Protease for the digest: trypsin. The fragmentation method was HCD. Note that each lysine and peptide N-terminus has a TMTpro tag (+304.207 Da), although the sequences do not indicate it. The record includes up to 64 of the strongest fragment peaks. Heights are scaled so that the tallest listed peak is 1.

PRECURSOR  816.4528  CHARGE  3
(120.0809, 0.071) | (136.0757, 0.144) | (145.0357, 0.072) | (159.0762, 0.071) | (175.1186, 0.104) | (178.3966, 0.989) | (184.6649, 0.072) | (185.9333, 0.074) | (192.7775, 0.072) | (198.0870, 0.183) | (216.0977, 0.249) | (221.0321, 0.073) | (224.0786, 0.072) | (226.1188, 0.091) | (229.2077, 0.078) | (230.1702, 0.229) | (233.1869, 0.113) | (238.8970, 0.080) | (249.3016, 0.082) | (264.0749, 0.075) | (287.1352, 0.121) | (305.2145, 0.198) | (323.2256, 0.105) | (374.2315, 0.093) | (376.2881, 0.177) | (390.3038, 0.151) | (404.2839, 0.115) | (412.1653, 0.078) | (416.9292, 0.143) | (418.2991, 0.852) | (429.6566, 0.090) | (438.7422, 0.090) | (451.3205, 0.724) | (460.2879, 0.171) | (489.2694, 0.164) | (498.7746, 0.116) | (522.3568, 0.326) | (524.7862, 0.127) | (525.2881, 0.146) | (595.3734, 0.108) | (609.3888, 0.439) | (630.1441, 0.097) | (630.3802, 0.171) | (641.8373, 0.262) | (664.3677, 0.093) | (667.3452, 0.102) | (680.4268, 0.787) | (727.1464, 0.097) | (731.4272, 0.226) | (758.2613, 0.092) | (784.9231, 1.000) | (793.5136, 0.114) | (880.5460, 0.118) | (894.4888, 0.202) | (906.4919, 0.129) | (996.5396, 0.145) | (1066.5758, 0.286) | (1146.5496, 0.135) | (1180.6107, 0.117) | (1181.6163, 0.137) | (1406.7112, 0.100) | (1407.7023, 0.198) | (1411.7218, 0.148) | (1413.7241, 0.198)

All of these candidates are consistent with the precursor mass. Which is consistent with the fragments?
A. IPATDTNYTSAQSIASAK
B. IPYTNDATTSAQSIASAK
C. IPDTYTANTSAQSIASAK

Option C, IPDTYTANTSAQSIASAK.

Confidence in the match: 90%
Interpreted peaks:
136.08,immonium Y
287.14,internal TAN
305.21,intact tag
390.30,a1
418.30,b1
451.32,y1
522.36,y2
609.39,y3
630.38,b3
680.43,y4
731.43,b4
793.51,y5
880.55,y6
894.49,b5
1066.58,b7
1180.61,b8
1181.62,b8 isotope